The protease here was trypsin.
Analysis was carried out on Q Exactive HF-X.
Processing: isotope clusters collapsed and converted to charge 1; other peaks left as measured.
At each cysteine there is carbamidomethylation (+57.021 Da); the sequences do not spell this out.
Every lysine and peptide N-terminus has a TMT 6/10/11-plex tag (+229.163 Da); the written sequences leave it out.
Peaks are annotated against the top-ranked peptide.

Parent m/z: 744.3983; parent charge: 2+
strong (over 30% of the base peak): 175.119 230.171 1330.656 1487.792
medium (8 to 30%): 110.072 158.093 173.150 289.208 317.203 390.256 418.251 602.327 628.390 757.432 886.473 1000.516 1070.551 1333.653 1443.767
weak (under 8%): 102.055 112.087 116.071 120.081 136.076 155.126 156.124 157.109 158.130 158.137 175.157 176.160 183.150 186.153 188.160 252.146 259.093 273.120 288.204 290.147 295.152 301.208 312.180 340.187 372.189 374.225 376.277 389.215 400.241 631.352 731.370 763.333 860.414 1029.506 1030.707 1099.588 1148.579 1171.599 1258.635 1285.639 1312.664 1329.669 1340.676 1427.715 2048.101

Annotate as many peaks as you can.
{"y1": 175.119, "y2": 290.147, "y3": 389.215, "y5": 602.327, "y6": 731.370, "y7": 860.414, "y9": 1070.551, "y10": 1171.599, "b1": 317.203, "b2": 418.251, "b4": 628.390, "b5": 757.432, "b6": 886.473, "b7": 1000.516, "b8": 1099.588, "y1-H2O": 157.109, "y1-NH3": 158.093, "y2-NH3": 273.120, "y3-NH3": 372.189, "b2-H2O": 400.241, "a1": 289.208, "a2": 390.256, "prec": 1487.792, "internal EE": 259.093, "internal PLE": 340.187, "immonium E": 102.055, "immonium R-NH3": 112.087, "whole tag": 230.171}

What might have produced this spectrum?
STPLEENVVDR 0.99

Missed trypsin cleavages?
No site was missed.

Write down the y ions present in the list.
y1, y2, y3, y5, y6, y7, y9 and y10.

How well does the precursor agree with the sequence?
Calc. m/z 744.3988, error -0.7 ppm.

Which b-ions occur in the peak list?
b1, b2, b4, b5, b6, b7 and b8.